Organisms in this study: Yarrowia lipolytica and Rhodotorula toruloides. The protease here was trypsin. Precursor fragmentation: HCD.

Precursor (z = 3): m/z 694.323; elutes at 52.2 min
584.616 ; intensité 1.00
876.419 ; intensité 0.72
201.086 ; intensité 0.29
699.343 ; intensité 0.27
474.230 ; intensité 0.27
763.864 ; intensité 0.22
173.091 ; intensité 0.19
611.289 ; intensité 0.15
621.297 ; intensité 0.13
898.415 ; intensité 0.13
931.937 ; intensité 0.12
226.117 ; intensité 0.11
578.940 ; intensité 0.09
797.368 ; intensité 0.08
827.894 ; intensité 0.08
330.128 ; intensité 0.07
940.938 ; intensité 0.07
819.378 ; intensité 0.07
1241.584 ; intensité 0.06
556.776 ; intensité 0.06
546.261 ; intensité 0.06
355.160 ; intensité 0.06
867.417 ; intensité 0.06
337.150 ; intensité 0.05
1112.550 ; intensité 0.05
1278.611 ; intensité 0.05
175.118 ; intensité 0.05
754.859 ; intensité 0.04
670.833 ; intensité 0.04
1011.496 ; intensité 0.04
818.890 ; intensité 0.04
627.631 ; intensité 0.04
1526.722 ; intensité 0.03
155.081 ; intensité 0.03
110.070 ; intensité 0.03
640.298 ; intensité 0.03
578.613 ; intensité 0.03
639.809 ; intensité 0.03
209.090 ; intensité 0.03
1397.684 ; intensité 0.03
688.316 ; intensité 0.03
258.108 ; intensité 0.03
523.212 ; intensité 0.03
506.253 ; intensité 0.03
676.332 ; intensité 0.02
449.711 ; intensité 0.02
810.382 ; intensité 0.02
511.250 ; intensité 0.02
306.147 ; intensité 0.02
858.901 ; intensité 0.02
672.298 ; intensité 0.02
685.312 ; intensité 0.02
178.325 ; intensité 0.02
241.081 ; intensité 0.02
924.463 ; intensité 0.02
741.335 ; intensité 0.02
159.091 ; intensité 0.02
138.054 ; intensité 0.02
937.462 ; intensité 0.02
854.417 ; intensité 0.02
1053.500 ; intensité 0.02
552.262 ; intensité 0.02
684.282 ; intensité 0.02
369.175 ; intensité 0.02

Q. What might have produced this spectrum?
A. AEEPQEGVETLTWHPSDR (near certain)

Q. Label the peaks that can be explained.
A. y15+++ at 584.616 | y15++ at 876.419 | b2+ at 201.086 | y12++ at 699.343 | y4+ at 474.230 | y13++ at 763.864 | a2+ at 173.091 | y5+ at 611.289 | y10++ at 621.297 | y7+ at 898.415 | y16-H2O++ at 931.937 | internal PQ at 226.117 | y6+ at 797.368 | y14++ at 827.894 | b3+ at 330.128 | y16++ at 940.938 | y14-NH3++ at 819.378 | y10+ at 1241.584 | y9++ at 556.776 | internal EPQ at 355.160 | y15-H2O++ at 867.417 | internal EPQ-H2O at 337.150 | y9+ at 1112.550 | y1+ at 175.118 | y13-H2O++ at 754.859 | y11++ at 670.833 | y8+ at 1011.496 | y14-H2O++ at 818.890 | y16+++ at 627.631 | y13+ at 1526.722 | imm. H at 110.070 | y12+ at 1397.684 | precursor-H2O+++ at 688.316 | internal QE at 258.108 | y8++ at 506.253 | y7++ at 449.711 | internal PQEGV at 511.250 | y5++ at 306.147 | imm. W at 159.091 | b6+ at 684.282